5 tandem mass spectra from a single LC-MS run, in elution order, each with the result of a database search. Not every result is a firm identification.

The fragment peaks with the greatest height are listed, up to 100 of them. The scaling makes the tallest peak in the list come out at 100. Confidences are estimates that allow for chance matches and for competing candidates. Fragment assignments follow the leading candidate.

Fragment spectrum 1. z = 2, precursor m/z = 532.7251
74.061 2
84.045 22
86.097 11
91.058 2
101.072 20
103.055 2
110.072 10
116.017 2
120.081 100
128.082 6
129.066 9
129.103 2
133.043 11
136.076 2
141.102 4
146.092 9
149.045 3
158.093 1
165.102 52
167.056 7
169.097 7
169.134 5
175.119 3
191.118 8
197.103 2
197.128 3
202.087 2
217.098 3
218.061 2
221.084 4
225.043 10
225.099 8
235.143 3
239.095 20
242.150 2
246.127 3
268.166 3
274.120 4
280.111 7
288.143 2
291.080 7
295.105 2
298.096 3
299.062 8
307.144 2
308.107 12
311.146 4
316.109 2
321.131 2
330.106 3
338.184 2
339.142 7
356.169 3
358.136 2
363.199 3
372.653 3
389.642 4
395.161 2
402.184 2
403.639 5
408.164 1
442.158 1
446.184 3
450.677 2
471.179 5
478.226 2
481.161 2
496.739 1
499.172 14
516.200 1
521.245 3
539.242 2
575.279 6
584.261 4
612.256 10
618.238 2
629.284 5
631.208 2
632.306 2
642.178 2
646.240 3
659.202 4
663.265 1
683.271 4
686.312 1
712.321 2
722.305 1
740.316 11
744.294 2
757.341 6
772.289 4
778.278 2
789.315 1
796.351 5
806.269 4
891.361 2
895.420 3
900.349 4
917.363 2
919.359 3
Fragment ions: nothing assigned
Peptide: no confident match

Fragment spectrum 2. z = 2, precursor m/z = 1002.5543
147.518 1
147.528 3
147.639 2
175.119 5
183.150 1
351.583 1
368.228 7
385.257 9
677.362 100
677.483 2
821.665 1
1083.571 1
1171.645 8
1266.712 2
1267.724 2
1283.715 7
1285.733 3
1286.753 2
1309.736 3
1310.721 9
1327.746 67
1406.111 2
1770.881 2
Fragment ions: nothing assigned
Peptide: unidentified

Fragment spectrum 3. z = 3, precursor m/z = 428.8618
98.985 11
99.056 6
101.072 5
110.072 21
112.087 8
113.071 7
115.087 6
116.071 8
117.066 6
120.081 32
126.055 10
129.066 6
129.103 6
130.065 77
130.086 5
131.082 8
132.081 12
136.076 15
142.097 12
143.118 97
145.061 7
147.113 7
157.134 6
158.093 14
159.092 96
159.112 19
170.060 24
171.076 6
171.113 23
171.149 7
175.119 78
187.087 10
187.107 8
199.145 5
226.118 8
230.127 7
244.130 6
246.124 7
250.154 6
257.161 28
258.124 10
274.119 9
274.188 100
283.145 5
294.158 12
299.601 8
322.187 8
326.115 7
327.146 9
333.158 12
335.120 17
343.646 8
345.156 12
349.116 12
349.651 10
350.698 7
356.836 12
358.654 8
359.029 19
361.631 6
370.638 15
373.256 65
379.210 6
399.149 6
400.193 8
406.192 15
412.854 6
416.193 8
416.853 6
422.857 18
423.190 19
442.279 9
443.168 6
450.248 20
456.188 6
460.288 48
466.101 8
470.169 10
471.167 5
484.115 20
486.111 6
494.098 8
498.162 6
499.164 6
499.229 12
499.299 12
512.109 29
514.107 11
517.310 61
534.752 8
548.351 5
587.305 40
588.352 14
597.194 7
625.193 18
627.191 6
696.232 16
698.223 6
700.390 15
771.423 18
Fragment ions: 274.188 y2 | 159.092 imm W | 175.119 y1 | 373.256 y3 | 257.161 y2-NH3 | 423.190 precursor-NH3³⁺ | 422.857 precursor-H2O³⁺ | 136.076 imm Y | 158.093 y1-NH3 | 112.087 imm R-NH3 | 597.194 b5
Peptide: YSDC(+57.02)AWEVVR, 55% / none of these, 45%

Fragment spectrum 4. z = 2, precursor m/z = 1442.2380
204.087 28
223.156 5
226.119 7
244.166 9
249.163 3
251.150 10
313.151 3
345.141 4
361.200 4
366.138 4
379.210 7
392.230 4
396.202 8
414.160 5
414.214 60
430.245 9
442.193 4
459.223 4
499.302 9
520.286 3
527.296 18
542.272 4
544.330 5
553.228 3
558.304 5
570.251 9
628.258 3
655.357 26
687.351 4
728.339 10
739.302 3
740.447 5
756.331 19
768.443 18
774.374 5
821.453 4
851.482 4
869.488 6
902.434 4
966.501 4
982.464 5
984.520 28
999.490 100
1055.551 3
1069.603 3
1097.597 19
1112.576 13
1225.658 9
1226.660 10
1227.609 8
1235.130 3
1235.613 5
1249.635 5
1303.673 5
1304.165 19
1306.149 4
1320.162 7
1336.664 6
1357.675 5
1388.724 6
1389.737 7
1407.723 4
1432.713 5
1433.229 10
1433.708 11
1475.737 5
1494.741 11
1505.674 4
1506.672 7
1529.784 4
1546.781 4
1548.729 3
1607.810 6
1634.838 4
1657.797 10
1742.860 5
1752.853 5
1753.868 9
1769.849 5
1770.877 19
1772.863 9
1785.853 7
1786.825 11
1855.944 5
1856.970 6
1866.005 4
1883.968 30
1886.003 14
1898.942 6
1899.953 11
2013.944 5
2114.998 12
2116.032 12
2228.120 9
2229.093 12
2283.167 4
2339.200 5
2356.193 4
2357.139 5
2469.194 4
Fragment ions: nothing assigned
Peptide: no reliable match
A peptide near this m/z would explain some peaks: YIHLQLTDIQYSASHIPQSEQWPK, charge 2, m/z 1441.73; its peaks: 244.166 y2 | 414.214 b3 | 430.245 y3 | 527.296 b4 | 558.304 y4 | 655.357 b5 | 687.351 y5 | 768.443 b6 | 774.374 y6 | 869.488 b7 | 902.434 y7 | 984.520 b8 | 999.490 y8 | 1097.597 b9 | 1112.576 y9 | 1225.658 b10 | 1249.635 y10 | 1336.664 y11 | 1388.724 b11 | 1494.741 y13 | 1546.781 b13 | 1657.797 y14 | 1770.877 b15 | 1785.853 y15 | 1883.968 b16 | 1898.942 y16

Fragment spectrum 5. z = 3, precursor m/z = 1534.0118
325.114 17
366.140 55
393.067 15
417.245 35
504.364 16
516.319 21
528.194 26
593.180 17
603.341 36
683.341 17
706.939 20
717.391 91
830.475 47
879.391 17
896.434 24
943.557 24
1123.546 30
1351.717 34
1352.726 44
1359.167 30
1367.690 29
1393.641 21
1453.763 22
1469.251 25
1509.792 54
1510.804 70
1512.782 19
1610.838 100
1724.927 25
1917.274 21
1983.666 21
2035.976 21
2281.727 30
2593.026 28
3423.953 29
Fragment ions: nothing assigned
Peptide: unidentified

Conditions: Proteins were cut into peptides with trypsin. The method of fragmentation was HCD.